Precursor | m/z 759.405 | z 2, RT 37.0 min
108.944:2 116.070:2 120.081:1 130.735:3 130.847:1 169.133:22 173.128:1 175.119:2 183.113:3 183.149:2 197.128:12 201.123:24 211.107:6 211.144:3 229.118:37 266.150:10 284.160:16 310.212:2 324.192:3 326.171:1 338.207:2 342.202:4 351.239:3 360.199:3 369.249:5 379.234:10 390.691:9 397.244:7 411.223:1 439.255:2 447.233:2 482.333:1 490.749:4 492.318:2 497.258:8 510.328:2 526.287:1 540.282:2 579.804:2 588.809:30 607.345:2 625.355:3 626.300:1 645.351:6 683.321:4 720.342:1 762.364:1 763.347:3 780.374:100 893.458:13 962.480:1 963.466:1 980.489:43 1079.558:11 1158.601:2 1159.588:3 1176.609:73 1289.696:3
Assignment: EVLPVSLPGEHGQR (firm, 99%)
Mods: none; Molecular formula: C66H108N20O21; Theoretical neutral mass: 1516.7998 Da; Backbone bonds with an ion: 11 of 13; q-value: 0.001; Residues whose order the peaks leave open: E1-V2, G12-Q13
Interpreted peaks: [(780.374, "y7"), (1176.609, "y11"), (980.489, "y9"), (229.118, "b2"), (588.809, "y11^2"), (201.123, "a2"), (169.133, "int(PV-CO)"), (284.160, "int(PVS)"), (893.458, "y8"), (197.128, "int(PV)"), (1079.558, "y10"), (266.150, "int(PVS-H2O)"), (390.691, "y7^2"), (497.258, "y4"), (397.244, "int(LPVS)"), (211.107, "b2-H2O"), (645.351, "y12^2"), (683.321, "y6"), (490.749, "y9^2"), (342.202, "b3"), (1289.696, "y12"), (763.347, "y7-NH3"), (211.144, "int(LP)"), (360.199, "y3"), (1159.588, "y11-NH3"), (625.355, "b6"), (324.192, "b3-H2O"), (175.119, "y1"), (310.212, "int(VLP)"), (607.345, "b6-H2O"), (540.282, "y10^2"), (439.255, "b4"), (447.233, "y8^2"), (183.149, "int(LP-CO)"), (962.480, "y9-H2O"), (762.364, "y7-H2O"), (963.466, "y9-NH3"), (626.300, "y5")]

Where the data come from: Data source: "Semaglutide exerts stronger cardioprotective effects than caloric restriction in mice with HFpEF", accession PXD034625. Sample from Mus musculus. The sample was digested using trypsin. Method used for fragmentation: HCD.